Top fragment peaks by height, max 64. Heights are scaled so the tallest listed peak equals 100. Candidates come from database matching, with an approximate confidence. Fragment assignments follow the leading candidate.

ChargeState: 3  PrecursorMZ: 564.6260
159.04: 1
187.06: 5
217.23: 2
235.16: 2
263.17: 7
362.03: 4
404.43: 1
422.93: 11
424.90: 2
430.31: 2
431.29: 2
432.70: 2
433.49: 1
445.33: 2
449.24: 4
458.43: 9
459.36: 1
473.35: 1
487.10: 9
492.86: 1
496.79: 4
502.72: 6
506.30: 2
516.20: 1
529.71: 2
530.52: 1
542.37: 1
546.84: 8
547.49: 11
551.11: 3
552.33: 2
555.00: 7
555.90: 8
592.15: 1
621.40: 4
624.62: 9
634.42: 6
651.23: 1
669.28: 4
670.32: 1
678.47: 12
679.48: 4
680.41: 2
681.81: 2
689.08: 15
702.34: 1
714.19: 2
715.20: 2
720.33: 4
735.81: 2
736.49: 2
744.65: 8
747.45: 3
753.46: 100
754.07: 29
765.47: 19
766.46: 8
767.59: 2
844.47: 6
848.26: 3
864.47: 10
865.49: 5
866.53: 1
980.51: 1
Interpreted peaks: y6+ at 634.42, y7+ at 747.45, y8+ at 844.47, y8++ at 422.93, y9++ at 487.10, y10++ at 551.11, y11++ at 624.62, y12++ at 689.08, y13++ at 753.46, b2+ at 187.06, b6+ at 720.33, b7+ at 848.26
Match: SVEEFQKPLGFPGEK (prob. 99%)
Theoretical neutral mass: 1690.8566 Da | Matched intensity: 44% | Bonds covered: 8 of 14

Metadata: Species listed for the study: Bathymodiolus thermophilus and Bathymodiolus azoricus. Conditions of this sample: material: gill tissue. Enzyme used for proteolysis: trypsin. Low-resolution MS/MS; allow 0.5 m/z on fragment masses.